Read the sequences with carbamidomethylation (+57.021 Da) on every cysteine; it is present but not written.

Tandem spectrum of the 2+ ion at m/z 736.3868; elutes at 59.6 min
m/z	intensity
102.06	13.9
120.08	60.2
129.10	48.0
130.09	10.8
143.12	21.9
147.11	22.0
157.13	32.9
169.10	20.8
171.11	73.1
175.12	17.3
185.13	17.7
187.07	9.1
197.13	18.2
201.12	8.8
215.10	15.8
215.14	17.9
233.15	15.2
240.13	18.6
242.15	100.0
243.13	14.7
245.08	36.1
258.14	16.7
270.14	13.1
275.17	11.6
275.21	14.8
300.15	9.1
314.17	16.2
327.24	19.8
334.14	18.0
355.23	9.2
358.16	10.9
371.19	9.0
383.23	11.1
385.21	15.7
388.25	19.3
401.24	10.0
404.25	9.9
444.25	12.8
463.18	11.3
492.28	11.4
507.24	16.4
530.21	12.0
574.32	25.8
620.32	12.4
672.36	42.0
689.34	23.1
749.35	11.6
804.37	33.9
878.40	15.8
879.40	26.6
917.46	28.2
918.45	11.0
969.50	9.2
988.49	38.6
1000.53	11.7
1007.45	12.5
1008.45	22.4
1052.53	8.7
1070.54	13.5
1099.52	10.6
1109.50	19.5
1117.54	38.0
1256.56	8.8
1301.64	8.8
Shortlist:
- VAAIEALN[Deamidated]DGELQK, firm, 99%
Mods: deamidation on N8 | Molecular formula: C63H106N16O24 | Calculated mass: 1470.7566 Da | Explained intensity: 47% | Order not shown by the fragments: V1-A2, G10-E11
Ions assigned: y1 = 147.11 | y2 = 275.17 | y3 = 388.25 | y5 = 574.32 | y6 = 689.34 | y7 = 804.37 | y8 = 917.46 | y9 = 988.49 | y10 = 1117.54 | b2 = 171.11 | b3 = 242.15 | b4 = 355.23 | y1-H2O = 129.10 | y1-NH3 = 130.09 | y2-NH3 = 258.14 | y10-H2O = 1099.52 | a2 = 143.12 | a4 = 327.24 | internal ALN[Deamidated] = 300.15 | internal AIE = 314.17 | internal ELQ = 371.19 | internal AAIE = 385.21 | imm E = 102.06

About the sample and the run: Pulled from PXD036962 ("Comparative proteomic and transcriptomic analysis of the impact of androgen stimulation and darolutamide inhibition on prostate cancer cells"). Organism of origin: Homo sapiens. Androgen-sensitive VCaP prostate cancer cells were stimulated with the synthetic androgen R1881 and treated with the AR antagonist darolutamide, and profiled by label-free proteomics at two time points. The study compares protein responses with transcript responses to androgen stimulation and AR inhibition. Conditions of this sample: strain: VCaP; material: prostate cancer cell line. Enzyme used for proteolysis: trypsin. The measurements used Q Exactive Plus as the mass spectrometer and HCD for fragmentation.